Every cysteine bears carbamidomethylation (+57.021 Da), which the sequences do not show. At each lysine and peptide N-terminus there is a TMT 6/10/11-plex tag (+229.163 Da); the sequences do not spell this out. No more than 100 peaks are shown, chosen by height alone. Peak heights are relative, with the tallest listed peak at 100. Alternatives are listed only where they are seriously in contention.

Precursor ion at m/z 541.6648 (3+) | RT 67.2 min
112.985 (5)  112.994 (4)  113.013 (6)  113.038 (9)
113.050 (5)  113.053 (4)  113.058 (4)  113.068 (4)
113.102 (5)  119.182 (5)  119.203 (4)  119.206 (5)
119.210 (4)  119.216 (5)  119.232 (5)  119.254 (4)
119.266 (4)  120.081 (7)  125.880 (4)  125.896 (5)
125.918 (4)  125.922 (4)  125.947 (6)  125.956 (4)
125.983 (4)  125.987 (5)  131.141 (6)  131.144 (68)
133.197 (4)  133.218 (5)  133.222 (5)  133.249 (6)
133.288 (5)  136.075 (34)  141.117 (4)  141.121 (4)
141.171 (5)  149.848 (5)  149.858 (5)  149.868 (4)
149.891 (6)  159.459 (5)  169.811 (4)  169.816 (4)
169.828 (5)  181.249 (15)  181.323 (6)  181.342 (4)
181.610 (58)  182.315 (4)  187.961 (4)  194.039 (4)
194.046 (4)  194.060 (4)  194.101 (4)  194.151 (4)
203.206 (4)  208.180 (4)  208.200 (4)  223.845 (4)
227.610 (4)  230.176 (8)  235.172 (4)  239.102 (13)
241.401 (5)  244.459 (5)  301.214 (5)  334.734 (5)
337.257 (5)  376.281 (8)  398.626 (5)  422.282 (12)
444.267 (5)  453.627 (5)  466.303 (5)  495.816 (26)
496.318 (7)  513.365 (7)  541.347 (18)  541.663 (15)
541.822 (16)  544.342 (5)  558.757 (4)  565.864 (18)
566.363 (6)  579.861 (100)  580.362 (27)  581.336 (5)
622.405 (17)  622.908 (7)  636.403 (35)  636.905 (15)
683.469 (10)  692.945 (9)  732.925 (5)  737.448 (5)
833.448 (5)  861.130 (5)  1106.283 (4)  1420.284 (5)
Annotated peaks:
mz,ion
239.102,y2 +YG
301.214,b1 +A
422.282,b4++ +ANK
495.816,b5++ +F
544.342,b6++ +P
579.861,b7++ +A
636.403,b8++ +I
692.945,b9++ +I
541.663,precursor+++
120.081,immonium F
136.075,immonium Y
131.141,tag reporter
131.144,tag reporter
496.318,b5++ 13C
580.362,b7++ 13C
636.905,b8++ 13C
Matches:
#1 AANKFPAIIYG, probability 0.98
Matched intensity: 43%
Cleavages seen: 7 of 10
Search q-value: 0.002
From protein: Large ribosomal subunit protein bL25 (rplY, Q8XE69)
Precursor neutral mass: 1621.973 Da
Cleavage: one end was not made by the enzyme
Stretches of unproven order: A2-K4, Y10-G11

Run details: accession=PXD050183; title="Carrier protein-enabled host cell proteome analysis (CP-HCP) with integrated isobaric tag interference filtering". The sample comes from Escherichia coli. Experimental condition: strain: DH5-alpha; material: cell lysate digest; medium: LB broth. Protein digestion was performed with trypsin. The fragmentation method was HCD, and the measurements were made on Orbitrap Fusion.